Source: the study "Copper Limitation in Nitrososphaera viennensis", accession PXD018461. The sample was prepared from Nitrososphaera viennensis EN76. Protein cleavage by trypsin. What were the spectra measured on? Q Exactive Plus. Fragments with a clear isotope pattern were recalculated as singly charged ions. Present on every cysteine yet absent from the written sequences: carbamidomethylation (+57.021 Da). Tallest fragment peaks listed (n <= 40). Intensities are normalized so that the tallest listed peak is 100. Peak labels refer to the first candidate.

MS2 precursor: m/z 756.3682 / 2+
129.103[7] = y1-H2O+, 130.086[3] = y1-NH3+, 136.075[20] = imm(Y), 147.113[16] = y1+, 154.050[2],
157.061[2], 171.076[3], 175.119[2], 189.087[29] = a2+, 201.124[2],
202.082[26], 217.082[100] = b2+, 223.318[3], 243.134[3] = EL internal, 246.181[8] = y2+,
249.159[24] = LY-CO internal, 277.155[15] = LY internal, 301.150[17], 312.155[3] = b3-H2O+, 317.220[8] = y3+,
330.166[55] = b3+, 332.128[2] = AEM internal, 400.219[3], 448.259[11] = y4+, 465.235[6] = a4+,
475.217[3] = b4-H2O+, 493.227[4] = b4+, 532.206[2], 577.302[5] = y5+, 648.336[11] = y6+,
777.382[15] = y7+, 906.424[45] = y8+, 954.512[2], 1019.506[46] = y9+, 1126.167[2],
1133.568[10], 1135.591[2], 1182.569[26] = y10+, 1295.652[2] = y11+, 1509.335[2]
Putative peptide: SELYLEEAEMAVK (0.99)
Formula: C66H106N14O24S | Matched intensity: 85% | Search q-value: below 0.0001 | From protein: Uncharacterized protein (NVIE_013660, A0A060HJZ5) | Organism: Nitrososphaera viennensis | Measured neutral mass: 1510.722 Da | Order not shown by the fragments: S1-E2